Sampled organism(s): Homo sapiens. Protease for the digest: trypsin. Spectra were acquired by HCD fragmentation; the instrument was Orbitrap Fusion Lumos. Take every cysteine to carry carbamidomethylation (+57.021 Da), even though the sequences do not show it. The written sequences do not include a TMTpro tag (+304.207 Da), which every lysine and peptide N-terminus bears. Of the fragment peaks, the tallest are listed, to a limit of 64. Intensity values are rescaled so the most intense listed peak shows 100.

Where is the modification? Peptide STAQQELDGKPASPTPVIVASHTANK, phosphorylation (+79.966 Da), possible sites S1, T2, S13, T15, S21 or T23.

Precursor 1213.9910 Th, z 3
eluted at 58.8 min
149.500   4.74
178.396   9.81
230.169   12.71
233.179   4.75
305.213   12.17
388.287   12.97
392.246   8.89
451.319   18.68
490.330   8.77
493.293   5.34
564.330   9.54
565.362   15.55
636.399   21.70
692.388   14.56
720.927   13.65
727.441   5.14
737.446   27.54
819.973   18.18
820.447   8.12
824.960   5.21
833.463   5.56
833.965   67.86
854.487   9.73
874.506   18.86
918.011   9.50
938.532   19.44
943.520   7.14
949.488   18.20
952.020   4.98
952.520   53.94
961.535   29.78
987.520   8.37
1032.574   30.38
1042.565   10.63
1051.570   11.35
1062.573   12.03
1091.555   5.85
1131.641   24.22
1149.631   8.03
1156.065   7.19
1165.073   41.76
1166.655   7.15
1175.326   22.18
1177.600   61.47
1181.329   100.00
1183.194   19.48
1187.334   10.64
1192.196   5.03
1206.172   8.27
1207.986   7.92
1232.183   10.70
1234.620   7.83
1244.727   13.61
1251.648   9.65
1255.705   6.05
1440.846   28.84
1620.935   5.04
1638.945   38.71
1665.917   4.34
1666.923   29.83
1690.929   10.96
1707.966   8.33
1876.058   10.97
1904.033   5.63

The ion evidence from y13^2 at 819.973 and y13 at 1638.945 matches a modified S13 and not a modification on T15. Agreement with y7 at 1032.574, y11 at 1440.846 and y13 at 1638.945 is found for S13 but not for S21. Agreement with y7 at 1032.574, y11 at 1440.846 and y13 at 1638.945 is found for S13 but not for T23. Site: S13. Peptide: STAQQELDGKPAS(+79.97)PTPVIVASHTANK.

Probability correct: 0.99
Fragment ions:
ion	m/z
precursor-H3PO4^3	1181.329
b10^2	833.965
b8	1177.600
b13-H3PO4^2	952.520
y13	1638.945
y7	1032.574
b10	1666.923
y6	961.535
y11	1440.846
y4	737.446
y8	1131.641
y3	636.399
y18-H3PO4^2	1183.194
y16-H3PO4^2	938.532
y5	874.506
y1	451.319
b6	949.488
y13^2	819.973
y2	565.362
b4	692.388
y11^2	720.927
y9	1244.727
cleaved tag	305.213
b7	1062.573
b15-H3PO4^2	1051.570
y16-H3PO4	1876.058
y18^2	1232.183
y14-H3PO4^2	854.487
b3	564.330
b12^2	918.011
b1	392.246
int(GK)	490.330
y16^2	987.520
y14-H3PO4	1707.966
b18-H3PO4^2	1206.172
b5	820.447
b17-H3PO4^2	1149.631
precursor-H2O^3	1207.986
b9	1234.620
y6-H2O	943.520
b19-H3PO4^2	1255.705
b15-H2O^2	1091.555
b13-H3PO4	1904.033
b2	493.293
b10-H2O^2	824.960
y13-H2O	1620.935